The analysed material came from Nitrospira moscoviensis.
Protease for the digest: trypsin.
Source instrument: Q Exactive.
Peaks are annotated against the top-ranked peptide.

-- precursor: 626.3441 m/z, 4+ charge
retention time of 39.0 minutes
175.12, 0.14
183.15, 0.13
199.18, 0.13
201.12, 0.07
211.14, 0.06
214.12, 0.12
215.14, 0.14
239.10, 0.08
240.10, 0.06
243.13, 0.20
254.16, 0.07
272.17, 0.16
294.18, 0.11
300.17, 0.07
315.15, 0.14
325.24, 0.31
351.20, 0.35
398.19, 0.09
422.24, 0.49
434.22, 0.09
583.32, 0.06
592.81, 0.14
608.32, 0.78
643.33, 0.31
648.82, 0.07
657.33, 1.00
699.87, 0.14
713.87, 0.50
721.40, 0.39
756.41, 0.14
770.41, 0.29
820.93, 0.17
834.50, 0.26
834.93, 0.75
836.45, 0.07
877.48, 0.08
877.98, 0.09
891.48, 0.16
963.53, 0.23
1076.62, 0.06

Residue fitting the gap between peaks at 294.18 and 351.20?
The spacing comes out at 57.02. That corresponds to glycine (G), residue mass 57.02.

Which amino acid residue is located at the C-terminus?
It is lysine (K).

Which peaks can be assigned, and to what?
mz,ion
657.33,b11++
608.32,y5
834.93,b14++
713.87,b12++
422.24,y4
721.40,y6
351.20,y3
770.41,b13++
834.50,y7
963.53,y8
243.13,internal-EI
891.48,b15++
215.14,internal-LT
315.15,internal-WAG
592.81,b10++
294.18,y2
201.12,internal-SL
300.17,internal-IW
648.82,b11-NH3++
254.16,b2
583.32,b5
1076.62,y9

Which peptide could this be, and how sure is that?
1. RPESLTSREQEILELIWAGFK | 99%

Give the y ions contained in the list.
y2, y3, y4, y5, y6, y7, y8 and y9.

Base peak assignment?
At m/z 657.33: b11++, corresponding to the first 11 residues (RPESLTSREQE), charge 2+.